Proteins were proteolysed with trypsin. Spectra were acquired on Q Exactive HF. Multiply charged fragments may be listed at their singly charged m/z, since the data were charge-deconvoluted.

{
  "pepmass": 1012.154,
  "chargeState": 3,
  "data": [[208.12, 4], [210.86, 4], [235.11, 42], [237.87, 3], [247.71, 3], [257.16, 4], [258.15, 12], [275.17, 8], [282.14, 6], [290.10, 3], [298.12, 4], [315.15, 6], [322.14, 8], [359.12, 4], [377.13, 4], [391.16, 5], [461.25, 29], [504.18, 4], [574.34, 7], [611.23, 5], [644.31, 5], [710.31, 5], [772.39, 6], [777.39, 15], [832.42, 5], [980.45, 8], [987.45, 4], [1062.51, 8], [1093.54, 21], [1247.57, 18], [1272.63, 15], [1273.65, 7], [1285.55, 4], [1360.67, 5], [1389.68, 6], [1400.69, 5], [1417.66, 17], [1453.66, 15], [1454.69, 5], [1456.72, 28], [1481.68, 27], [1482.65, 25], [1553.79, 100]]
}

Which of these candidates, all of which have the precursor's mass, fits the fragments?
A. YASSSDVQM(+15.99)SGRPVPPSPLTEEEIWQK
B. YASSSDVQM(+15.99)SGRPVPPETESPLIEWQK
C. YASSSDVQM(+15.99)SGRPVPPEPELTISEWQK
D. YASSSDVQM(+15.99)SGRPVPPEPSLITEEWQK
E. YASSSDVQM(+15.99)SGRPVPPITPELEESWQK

YASSSDVQM(+15.99)SGRPVPPSPLTEEEIWQK (A). Matched b and y ion counts: 16 for A, 12 for B, 12 for C, 12 for D and 12 for E.

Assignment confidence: confident
Fragment assignments:
275.17  y2
461.25  y3
574.34  y4
832.42  y6
1062.51  y8
1272.63  y10
1456.72  y12
1553.79  y13
777.39  y13++
1400.69  y25++
235.11  b2
322.14  b3
611.23  b6
710.31  b7
1285.55  b12
1481.68  b14
257.16  y2-H2O
258.15  y2-NH3
391.16  b4-H2O
282.14  internal PPS
315.15  internal WQ
377.13  internal SSSD